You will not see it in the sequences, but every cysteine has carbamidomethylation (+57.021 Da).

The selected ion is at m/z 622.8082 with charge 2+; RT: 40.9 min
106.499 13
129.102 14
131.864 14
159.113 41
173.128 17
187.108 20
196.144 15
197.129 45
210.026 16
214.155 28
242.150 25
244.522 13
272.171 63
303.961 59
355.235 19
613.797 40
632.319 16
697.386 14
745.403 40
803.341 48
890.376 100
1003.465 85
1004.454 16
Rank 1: QLLSGANCEPR
Conf.: strong
Chemical formula: C50H85N17O18S | Calculated mass: 1243.5979 Da | Error: +3.2 ppm | Bonds covered: 4 of 10 | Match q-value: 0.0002 | Residues whose order the peaks leave open: Q1-L2, G5-E9, P10-R11
Annotated peaks:
214.16 a_2
242.15 b_2
272.17 y_2
355.24 b_3
613.80 precursor-H2O(2+)
803.34 y_7
890.38 y_8
1003.47 y_9

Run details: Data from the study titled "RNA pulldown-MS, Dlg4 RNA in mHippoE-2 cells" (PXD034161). Organism(s): Mus musculus. Sample details: strain: mHippoE-2; material: hippocampal cell line lysate; extract: RNA pulldown, streptavidin-agarose, biotin elution. Protease used: trypsin. The data come from Q Exactive HF.